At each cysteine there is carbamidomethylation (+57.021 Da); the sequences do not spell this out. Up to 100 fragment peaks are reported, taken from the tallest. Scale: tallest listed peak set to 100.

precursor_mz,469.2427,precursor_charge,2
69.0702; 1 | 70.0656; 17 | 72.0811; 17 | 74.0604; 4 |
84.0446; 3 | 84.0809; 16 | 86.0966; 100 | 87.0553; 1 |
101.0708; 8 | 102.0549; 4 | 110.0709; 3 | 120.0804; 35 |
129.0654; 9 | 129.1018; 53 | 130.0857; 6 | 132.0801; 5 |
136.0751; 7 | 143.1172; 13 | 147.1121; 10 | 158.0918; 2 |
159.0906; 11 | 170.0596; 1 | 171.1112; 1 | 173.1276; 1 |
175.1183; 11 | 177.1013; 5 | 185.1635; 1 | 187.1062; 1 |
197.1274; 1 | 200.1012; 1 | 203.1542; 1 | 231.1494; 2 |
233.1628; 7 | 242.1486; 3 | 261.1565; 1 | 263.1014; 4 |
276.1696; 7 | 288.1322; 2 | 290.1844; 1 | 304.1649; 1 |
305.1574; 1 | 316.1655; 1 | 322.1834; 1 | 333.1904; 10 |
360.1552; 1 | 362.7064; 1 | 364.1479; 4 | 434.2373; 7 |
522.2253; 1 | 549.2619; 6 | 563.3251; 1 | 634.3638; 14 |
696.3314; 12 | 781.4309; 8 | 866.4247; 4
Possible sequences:
1) AGLFDTWK, near certain, 99%
Modified residues: none
Calculated mass: 936.4705 Da
Matched intensity: 71%
Bond coverage: 6 of 7
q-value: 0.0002
From protein: Tyrosine specific protein phosphatases domain-containing protein (PHATRDRAFT_35464, B7FYK7)
Neutral mass: 936.471 Da
Peak identities: Imm-T at 74.0604, Imm-K-17 at 84.0809, Imm-L/I at 86.0966, a2 at 101.0708, Imm-F at 120.0804, b2 at 129.0654, y1-18 at 129.1018, y1-17 at 130.0857, GL-28 internal at 143.1172, y1 at 147.1121, Imm-W at 159.0906, GL internal at 171.1112, LF-28 internal at 233.1628, b3 at 242.1486, LF internal at 261.1565, FD internal at 263.1014, TW internal at 288.1322, y2-17 at 316.1655, y2 at 333.1904, FDT internal at 364.1479, y3 at 434.2373, y4 at 549.2619, y5 at 696.3314

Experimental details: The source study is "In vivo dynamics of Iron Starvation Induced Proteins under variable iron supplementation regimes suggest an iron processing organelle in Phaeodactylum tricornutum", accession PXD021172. The sample is from Phaeodactylum tricornutum. Experimental condition: material: cells. Digestion was done with trypsin. Instrument for these spectra: Q Exactive Plus.